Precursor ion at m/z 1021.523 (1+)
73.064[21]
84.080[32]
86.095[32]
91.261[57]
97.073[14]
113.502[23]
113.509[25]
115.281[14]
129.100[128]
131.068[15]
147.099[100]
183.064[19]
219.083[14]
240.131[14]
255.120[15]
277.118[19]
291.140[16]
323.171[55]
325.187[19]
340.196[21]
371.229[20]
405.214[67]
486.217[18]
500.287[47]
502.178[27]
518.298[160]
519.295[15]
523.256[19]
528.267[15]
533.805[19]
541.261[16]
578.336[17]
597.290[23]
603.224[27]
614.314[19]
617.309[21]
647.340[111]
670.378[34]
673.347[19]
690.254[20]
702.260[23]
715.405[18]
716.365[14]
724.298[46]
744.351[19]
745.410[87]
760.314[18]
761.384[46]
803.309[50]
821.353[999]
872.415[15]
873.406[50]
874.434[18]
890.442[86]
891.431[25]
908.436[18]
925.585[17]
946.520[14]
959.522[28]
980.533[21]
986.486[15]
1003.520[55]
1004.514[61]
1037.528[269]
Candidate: FEKIENEL
Match probability: 99%
Could also be: none
Modified residues: none
Share of listed intensity explained: 25%
Bonds covered: 5 of 7
Source protein: V-type proton ATPase 116 kDa subunit a 1 (ATP6V0A1, Q93050)
Protein positions: 101-108
Residues the ladder does not order: F1-E2, E7-L8
Peak assignments: 84.080 imm K-NH3, 86.095 imm L/I, 277.118 b2, 371.229 int(EKI), 405.214 b3, 486.217 y4-H2O, 500.287 b4-H2O, 518.298 b4, 617.309 y5, 647.340 b5, 744.351 b6-NH3, 745.410 y6, 761.384 b6, 872.415 b7-H2O, 873.406 b7-NH3, 1003.520 p-H2O, 1004.514 p-H2O M+1

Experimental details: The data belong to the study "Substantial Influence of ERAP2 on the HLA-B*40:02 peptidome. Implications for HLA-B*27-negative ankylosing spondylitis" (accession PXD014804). Species of origin: Homo sapiens. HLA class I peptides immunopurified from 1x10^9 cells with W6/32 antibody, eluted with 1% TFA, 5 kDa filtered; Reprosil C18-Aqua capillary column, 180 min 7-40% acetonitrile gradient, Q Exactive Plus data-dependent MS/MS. Sample conditions: strain: HMy2.C1R transfected with HLA-B*40:02; material: B lymphoblastoid cells; extract: HLA class I-bound peptides (W6/32 immunoaffinity, acid elution). The workflow contained no protease digestion step. MS/MS fragmentation: HCD.